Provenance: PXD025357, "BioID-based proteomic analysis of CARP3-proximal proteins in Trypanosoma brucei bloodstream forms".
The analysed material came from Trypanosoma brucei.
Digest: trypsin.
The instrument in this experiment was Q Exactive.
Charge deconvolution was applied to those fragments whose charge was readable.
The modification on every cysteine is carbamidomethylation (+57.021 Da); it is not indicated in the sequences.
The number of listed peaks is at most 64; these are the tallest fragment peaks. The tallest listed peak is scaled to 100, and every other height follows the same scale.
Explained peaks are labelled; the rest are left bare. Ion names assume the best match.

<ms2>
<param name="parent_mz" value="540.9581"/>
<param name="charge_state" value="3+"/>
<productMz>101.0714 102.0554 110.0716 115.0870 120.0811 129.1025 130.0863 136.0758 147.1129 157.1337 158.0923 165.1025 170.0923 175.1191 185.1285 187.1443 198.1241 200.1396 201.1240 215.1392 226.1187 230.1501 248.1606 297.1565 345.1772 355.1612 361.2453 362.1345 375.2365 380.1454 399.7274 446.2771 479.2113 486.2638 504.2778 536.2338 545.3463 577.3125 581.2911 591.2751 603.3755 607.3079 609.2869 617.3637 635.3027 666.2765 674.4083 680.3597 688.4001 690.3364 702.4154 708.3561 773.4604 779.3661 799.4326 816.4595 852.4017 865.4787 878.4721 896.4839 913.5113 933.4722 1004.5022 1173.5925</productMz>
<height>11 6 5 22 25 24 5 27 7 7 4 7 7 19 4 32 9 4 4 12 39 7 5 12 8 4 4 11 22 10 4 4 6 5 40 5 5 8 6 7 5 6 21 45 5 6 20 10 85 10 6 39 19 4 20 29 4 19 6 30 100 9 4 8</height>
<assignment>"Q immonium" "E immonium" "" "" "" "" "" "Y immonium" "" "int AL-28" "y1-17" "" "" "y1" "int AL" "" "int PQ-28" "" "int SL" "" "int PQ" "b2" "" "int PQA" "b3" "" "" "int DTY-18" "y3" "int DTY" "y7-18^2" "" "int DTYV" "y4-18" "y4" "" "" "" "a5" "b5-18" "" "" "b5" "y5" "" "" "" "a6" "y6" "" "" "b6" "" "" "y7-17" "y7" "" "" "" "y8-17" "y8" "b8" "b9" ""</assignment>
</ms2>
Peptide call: TKDTYVPQALESLR
Confidence in the match: high, 99%
Formula: C71H117N19O24
Calculated monoisotopic mass: 1619.8519 Da
Explained intensity: 69%
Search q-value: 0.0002
From protein: 60S ribosomal protein L10, putative (Tb09.211.0110, Q38EC5)
Protein positions: 140-153
Species: Trypanosoma brucei
Neutral mass: 1619.852 Da
Residues whose order the peaks leave open: T1-K2, T4-Y5, S12-L13